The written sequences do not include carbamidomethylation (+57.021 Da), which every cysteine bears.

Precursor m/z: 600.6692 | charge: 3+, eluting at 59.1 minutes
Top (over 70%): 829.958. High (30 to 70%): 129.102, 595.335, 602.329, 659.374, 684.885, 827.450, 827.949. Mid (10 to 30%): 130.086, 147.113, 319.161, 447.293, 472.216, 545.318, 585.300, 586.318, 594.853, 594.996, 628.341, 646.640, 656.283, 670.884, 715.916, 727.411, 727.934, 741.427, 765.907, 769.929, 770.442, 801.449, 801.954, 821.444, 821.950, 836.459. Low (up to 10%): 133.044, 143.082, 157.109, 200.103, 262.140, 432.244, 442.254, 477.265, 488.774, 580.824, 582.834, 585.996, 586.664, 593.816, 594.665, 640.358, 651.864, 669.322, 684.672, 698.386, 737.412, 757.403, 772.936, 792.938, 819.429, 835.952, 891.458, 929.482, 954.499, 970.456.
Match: [Acetyl]-VGGNIEVLGFNARQRK (0.99)
Formula: C78H130N26O23
Monoisotopic mass: 1798.9802 Da
Matched intensity: 45%
Neutral mass: 1798.986 Da
Stretches of unproven order: G9-R15
Interpreted peaks: 829.958 y15²⁺ | 659.374 y11²⁺ | 827.949 b15²⁺ 13C | 827.450 b15²⁺ | 129.102 y1-H2O | 147.113 y1 | 821.950 y15-NH3²⁺ 13C | 715.916 y12²⁺ | 594.853 y10²⁺ | 130.086 y1-NH3 | 801.954 y14²⁺ 13C | 594.996 precursor-NH3³⁺ | 821.444 y15-NH3²⁺ | 801.449 y14²⁺ | 545.318 y9²⁺ | 594.665 precursor-H2O³⁺ | 772.936 y13²⁺ | 488.774 y8²⁺ | 792.938 y14-NH3²⁺
Probable second peptide in the scan: RWVPTLRSVCLIGDK [z=3] - 262.140 y2 | 319.161 y3 | 432.244 y4 | 442.254 b3 | 640.358 b5 | 891.458 y8

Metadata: Origin (species): Homo sapiens. Recorded for this sample: strain: U2OS; treatment: untreated; time: 0 h; extract: His10-SUMO-2 conjugate purification (denaturing). Peptides were produced with trypsin as the protease. Ions fragmented via HCD.